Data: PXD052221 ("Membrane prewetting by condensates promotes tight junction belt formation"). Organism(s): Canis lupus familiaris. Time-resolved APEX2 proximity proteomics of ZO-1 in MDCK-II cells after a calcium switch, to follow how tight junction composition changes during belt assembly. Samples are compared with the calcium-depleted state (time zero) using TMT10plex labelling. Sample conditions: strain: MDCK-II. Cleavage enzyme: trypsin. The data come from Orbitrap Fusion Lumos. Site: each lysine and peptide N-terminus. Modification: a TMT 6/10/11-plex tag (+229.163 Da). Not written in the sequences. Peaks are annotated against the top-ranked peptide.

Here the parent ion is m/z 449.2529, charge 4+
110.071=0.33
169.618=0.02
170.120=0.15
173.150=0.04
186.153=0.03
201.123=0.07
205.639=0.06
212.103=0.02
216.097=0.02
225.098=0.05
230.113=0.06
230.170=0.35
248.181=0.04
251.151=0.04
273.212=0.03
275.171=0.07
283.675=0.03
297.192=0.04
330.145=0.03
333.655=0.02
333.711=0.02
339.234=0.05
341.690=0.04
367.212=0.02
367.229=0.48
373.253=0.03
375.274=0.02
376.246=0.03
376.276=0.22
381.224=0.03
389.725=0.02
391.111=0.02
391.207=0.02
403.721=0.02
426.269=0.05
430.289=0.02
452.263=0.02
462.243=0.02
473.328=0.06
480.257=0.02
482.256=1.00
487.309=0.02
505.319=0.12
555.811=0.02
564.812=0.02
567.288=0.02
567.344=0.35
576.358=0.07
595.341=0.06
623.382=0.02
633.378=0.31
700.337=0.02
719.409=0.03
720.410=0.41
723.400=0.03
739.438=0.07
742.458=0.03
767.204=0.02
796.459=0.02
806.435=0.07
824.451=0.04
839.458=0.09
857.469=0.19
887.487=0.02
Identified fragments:
- y1 +K, 376.276
- y2 +E, 505.319
- y3 +A, 576.358
- y4 +G, 633.378
- y5 +S, 720.410
- y6 +H, 857.469
- y9 2+ +GTI, 564.812
- b1 +H, 367.229
- b2 +D, 482.256
- b3 +I, 595.341
- b5 +AG, 723.400
- b6 +T, 824.451
- y2-H2O, 487.309
- y6-H2O, 839.458
- y9-H2O 2+, 555.811
- b6-H2O, 806.435
- b6-H2O 2+, 403.721
- a1, 339.234
- a3, 567.344
- AGT-H2O internal, 212.103
- SGA internal, 216.097
- HS internal, 225.098
- AGT internal, 230.113
- IH internal, 251.151
- immonium H, 110.071
- whole tag, 230.170
Assignment: HDIAGTIHSGAEK
Certainty: 99%
Mass error: -0.7 ppm
Bond coverage: 12 of 12
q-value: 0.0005
From protein: protein-tyrosine-phosphatase (PTPN12, A0A8C0SYP1)
Position in protein: 656-668
Taxon: Canis lupus
Residues whose order the peaks leave open: none